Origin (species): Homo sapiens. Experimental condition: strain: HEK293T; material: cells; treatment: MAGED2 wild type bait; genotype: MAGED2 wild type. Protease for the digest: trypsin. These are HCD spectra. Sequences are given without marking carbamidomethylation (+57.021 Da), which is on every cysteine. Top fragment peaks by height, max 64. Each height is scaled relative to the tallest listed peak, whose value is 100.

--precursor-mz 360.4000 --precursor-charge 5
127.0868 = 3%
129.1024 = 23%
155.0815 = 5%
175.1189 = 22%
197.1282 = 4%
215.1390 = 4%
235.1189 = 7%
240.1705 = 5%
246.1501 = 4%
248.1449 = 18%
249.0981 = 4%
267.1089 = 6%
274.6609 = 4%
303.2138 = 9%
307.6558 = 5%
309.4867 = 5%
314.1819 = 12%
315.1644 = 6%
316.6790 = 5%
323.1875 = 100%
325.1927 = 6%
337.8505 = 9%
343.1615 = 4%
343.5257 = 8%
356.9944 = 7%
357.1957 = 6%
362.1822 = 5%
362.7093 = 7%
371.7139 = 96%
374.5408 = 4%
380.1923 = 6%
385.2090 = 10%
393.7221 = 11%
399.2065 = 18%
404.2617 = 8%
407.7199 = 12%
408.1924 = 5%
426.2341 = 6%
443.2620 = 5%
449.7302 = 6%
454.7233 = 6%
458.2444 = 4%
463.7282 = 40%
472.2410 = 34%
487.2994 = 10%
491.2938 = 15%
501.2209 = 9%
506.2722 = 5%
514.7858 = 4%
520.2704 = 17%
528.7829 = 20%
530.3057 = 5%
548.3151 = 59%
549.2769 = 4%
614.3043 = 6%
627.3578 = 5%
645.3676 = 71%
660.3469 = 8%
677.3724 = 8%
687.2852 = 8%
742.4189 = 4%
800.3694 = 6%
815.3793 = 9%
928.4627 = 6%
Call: KKGEPHHELPPGSTKR (secure)
Theoretical neutral mass: 1796.9646 Da
Share of listed intensity explained: 85%
Cleavages seen: 12 of 15
Taxon: Homo sapiens
Precursor neutral mass: 1796.964 Da
Assigned peaks:
127.0868,int. PG-CO
129.1024,b2 2+
155.0815,int. PG
175.1189,y1
235.1189,int. PH
240.1705,b2-NH3
246.1501,y4 2+
248.1449,y7 3+
249.0981,int. HE-H2O
267.1089,int. HE
274.6609,y5 2+
303.2138,y2
314.1819,y6-H2O 2+
315.1644,b8 3+
323.1875,y6 2+
343.1615,int. PGST
356.9944,parent-NH3 5+
357.1957,parent-NH3 5+ iso1
362.1822,int. HEL-H2O
362.7093,y7-H2O 2+
371.7139,y7 2+
374.5408,y10 3+
380.1923,int. HEL
385.2090,b10 3+
399.2065,b7-NH3 2+
404.2617,y3
407.7199,b7 2+
426.2341,b4-NH3
443.2620,b4
463.7282,b8-NH3 2+
472.2410,b8 2+
491.2938,y4
501.2209,int. EPHH
520.2704,b9-NH3 2+
528.7829,b9 2+
530.3057,y5-H2O
548.3151,y5
614.3043,int. PHHEL
627.3578,y6-H2O
645.3676,y6
660.3469,b6-NH3
677.3724,b6
742.4189,y7